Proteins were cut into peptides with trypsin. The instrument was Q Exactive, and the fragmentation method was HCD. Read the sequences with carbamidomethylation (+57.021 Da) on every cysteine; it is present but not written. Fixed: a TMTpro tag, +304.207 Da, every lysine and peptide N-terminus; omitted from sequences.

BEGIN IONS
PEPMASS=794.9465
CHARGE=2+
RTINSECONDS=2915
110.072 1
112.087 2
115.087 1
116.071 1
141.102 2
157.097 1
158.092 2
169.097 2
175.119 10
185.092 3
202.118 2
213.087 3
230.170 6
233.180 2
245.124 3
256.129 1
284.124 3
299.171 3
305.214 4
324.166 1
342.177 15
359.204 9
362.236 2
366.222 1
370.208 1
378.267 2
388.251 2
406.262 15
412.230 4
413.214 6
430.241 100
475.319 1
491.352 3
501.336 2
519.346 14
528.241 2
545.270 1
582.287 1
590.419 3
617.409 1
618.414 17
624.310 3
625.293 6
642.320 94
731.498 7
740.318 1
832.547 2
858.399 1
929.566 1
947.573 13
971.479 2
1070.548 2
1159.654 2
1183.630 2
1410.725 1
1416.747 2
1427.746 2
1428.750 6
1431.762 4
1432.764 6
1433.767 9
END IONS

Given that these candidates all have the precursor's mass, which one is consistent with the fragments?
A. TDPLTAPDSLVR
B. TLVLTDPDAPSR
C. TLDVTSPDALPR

Candidate B: TLVLTDPDAPSR. Series b and y, matched ions: 3 for A, 16 for B and 5 for C.

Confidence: near certain, 99%
Fragment annotation:
112.09: Imm-R-NH3
141.10: int AP-CO
157.10: int PS-CO
158.09: y1-NH3
169.10: int AP
175.12: y1
185.09: int PS
213.09: int DP
245.12: y2-NH3
256.13: int APS
284.12: int PDA
305.21: cleaved tag
342.18: y3-NH3
359.20: y3
378.27: a1
406.26: b1
412.23: y4-H2O
413.21: y4-NH3
430.24: y4
491.35: a2
501.34: b2-H2O
519.35: b2
528.24: y5-NH3
545.27: y5
590.42: a3
618.41: b3
624.31: y6-H2O
625.29: y6-NH3
642.32: y6
731.50: b4
740.32: y7-NH3
832.55: b5
858.40: y8
929.57: b6-H2O
947.57: b6
971.48: y9
1070.55: y10
1159.65: b8
1183.63: y11